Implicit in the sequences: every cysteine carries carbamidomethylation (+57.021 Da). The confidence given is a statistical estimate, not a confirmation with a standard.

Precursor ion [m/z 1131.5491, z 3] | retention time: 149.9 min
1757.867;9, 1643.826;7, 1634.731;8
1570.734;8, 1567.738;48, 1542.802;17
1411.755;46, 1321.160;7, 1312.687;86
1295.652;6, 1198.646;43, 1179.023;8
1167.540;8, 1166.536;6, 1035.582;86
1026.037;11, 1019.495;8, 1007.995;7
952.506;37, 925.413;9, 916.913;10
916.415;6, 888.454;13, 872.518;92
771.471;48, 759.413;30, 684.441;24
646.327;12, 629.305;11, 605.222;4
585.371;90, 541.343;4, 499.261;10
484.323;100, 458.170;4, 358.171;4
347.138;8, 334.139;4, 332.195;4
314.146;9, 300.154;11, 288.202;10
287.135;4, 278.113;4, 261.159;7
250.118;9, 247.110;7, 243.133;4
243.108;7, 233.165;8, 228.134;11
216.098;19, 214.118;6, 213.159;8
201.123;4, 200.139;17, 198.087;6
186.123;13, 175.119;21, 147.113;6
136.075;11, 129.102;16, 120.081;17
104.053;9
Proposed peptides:
- GKNQAFIEMNTEEAANTMVNYYTSVTPVLR at M+1 [strong, 90%]
PTMs: none
Formula: C147H231N39O49S2
Calculated monoisotopic mass: 3390.6224 Da
Intensity explained: 81%
Cleavages seen: 19 of 29
Taxon: Homo sapiens
Neutral mass: 3391.625 Da (M+1 peak)
Ion assignments: 104.053 immonium M, 120.081 immonium F, 136.075 immonium Y, 175.119 y1, 186.123 b2, 198.087 NT-H2O internal, 201.123 VT internal, 213.159 VL internal, 214.118 VN internal, 216.098 NT internal, 233.165 FI-CO internal, 243.108 NQ internal, 243.133 IE internal, 250.118 NY-CO internal, 261.159 FI internal, 278.113 NY internal, 287.135 ANT internal, 288.202 y2, 314.146 NQA internal, 332.195 AFI internal, 347.138 MNT internal, 358.171 AANT internal, 484.323 y4, 499.261 b5, 585.371 y5, 629.305 b6-NH3, 646.327 b6, 684.441 y6, 759.413 b7, 771.471 y7, 872.518 y8, 888.454 b8, 916.415 b17-H2O++, 916.913 b17-NH3++, 925.413 b17++, 1019.495 b9, 1035.582 y9, 1179.023 b21++, 1198.646 y10, 1295.652 y11-NH3, 1312.687 y11, 1411.755 y12, 1542.802 y13, 1634.731 b15

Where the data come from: Sampled organism(s): Homo sapiens. Recorded for this sample: method: strong cation exchange fractionation; extract: strong cation exchange peptide fraction; fraction: SCX fraction X. Digestion: trypsin. Fragmentation technique: HCD.